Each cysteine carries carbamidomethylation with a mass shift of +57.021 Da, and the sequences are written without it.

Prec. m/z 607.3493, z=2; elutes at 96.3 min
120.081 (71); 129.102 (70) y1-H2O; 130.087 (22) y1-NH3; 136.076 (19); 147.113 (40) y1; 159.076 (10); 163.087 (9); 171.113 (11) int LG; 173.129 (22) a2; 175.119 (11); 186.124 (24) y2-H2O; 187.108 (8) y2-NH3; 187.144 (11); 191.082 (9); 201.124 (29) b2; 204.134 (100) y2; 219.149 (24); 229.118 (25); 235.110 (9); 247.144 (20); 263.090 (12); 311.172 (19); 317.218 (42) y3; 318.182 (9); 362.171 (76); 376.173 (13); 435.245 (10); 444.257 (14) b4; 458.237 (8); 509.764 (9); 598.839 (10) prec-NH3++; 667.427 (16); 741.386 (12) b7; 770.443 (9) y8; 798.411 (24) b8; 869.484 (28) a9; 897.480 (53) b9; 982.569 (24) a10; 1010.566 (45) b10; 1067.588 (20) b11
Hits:
1. SLSRPAEGVLGK: confident, 99%
PTMs: none; Monoisotopic mass: 1212.6826 Da; Precursor mass error: +1.2 ppm; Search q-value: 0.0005; Measured neutral mass: 1212.684 Da; Cleavage: one end was not made by the enzyme

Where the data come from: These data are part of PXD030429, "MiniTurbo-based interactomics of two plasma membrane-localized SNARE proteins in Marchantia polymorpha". Origin (species): Marchantia polymorpha. The proteins were cleaved with trypsin. Fragmentation: HCD; instrument: Q Exactive.